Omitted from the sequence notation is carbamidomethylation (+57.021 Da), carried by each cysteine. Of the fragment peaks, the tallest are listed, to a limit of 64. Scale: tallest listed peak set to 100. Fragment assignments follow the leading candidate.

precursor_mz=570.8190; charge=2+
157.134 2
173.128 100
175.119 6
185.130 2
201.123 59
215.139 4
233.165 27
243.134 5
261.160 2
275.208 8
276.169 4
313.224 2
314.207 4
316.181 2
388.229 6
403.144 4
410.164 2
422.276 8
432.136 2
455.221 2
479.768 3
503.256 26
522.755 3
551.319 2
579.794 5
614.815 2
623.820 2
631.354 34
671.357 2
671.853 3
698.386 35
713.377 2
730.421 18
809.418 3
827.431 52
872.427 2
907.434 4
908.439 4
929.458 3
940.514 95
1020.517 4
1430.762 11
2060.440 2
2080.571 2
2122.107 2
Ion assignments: y2 275.208, y3 422.276, y4 551.319, y5 698.386, y6 827.431, y7 940.514, b2 201.123, b3 314.207, y6-H2O 809.418, a2 173.128, internal LE-CO 215.139, internal LE 243.134, internal FK 276.169
ID: SLLEFEFKK
Confidence: 99%
Modified residues: none
Chemical formula: C55H85N11O15
Matched intensity: 66%
Protein's organism: Nitrososphaera viennensis
Residues the ladder does not order: S1-L2

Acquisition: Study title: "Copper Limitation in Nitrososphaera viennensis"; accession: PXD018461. Species: Nitrososphaera viennensis EN76. Sample conditions: strain: EN76; material: cells; treatment: copper limitation (TETA chelator); time: 13 days; extract: TRIzol protein extract. Protease used: trypsin. What were the spectra measured on? Q Exactive Plus. Where isotope peaks gave a fragment's charge, it was converted to its singly charged m/z.